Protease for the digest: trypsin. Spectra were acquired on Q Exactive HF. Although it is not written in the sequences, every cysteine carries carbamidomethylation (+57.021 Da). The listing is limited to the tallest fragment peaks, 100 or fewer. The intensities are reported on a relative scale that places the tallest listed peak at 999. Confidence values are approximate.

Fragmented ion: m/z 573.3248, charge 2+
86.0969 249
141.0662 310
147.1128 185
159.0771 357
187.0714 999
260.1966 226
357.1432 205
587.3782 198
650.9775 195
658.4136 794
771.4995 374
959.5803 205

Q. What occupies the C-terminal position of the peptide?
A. K (lysine).

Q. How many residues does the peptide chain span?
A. Residues: 11.

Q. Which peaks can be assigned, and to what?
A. y1 at 147.1128, y2 at 260.1966, y5 at 587.3782, y6 at 658.4136, y7 at 771.4995, y9 at 959.5803, b2 at 187.0714, b4-18 at 357.1432, a2 at 159.0771, imm(L/I) at 86.0969

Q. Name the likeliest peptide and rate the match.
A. {"ADSTLALDVLK": "99%"}

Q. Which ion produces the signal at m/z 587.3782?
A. m/z 587.3782 represents y5, namely the last 5 residues (LDVLK), charge 1+.